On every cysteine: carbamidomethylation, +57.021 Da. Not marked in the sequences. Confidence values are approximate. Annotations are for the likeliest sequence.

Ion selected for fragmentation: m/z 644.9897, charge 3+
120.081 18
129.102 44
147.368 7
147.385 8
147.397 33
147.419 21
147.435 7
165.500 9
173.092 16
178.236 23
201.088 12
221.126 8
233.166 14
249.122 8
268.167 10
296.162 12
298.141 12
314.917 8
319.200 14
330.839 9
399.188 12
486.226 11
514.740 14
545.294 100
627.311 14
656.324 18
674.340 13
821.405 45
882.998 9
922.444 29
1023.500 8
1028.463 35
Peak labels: 319.200 [y3 +ATK]; 545.294 [y5 +PE]; 674.340 [y6 +E]; 821.405 [y7 +F]; 922.444 [y8 +T]; 1023.500 [y9 +T]; 201.088 [b2 +EA]; 129.102 [y1-H2O]; 656.324 [y6-H2O]; 296.162 [b3-H2O]; 173.092 [a2]; 249.122 [internal TF]; 298.141 [internal PEA]; 399.188 [internal PEAT]; 120.081 [immonium F]
Likeliest peptide: EAIAKPNEGTTFEPEATK, 90%
Elemental formula: C84H133N21O31
Monoisotopic mass: 1931.9476 Da
Precursor mass error: -0.2 ppm
Cleavages seen: 7 of 17
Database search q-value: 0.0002
Protein match: Uncharacterized protein LOC113508942 isoform X1 (LOC113508942, A0A7E5X5Q3)
Location: 928-945
Observed mass: 1931.947 Da
Residues whose order the peaks leave open: E1-A2, I3-G9, P14-E15, A16-K18

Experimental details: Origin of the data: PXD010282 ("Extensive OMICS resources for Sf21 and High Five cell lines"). The study covers Spodoptera frugiperda and Trichoplusia ni. Sample conditions: strain: High Five; material: cells; extract: tryptic peptides, high pH reversed-phase prefractionated; method: MaxQuant Andromeda peak list, HCD FTMS. Digestion of the proteins employed trypsin. Note that fragments of known charge are reported as if singly charged.